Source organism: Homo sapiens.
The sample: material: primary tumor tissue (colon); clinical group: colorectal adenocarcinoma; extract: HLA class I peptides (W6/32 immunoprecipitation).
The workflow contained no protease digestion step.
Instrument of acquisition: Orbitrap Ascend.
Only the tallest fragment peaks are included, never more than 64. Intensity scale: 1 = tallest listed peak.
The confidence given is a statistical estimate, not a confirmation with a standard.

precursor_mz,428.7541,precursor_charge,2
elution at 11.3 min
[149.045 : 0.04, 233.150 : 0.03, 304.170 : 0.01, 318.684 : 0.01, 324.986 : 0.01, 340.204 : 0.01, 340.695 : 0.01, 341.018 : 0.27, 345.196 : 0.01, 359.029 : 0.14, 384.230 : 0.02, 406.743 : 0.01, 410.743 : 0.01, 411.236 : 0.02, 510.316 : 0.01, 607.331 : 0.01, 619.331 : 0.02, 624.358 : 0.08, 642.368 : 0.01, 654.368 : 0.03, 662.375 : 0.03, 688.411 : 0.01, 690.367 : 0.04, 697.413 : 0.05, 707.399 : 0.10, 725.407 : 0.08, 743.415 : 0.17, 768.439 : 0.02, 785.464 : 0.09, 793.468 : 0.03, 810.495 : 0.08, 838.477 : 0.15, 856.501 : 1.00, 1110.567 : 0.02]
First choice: APRKGNTL
How sure: 0.99
Formula: C36H65N13O11; Theoretical neutral mass: 855.4926 Da; Precursor mass error: +1.2 ppm; Intensity explained: 57%; Bonds covered: 5 of 7; Source protein: Negative elongation factor E (NELFE, P18615); Position in protein: 257-264
Matched peaks: 233.150 = y2; 304.170 = b6-NH3++; 384.230 = y7-H2O++; 510.316 = b5; 607.331 = b6-NH3; 624.358 = b6; 688.411 = y6; 697.413 = a7; 707.399 = b7-H2O; 725.407 = b7; 768.439 = y7-NH3; 785.464 = y7; 856.501 = p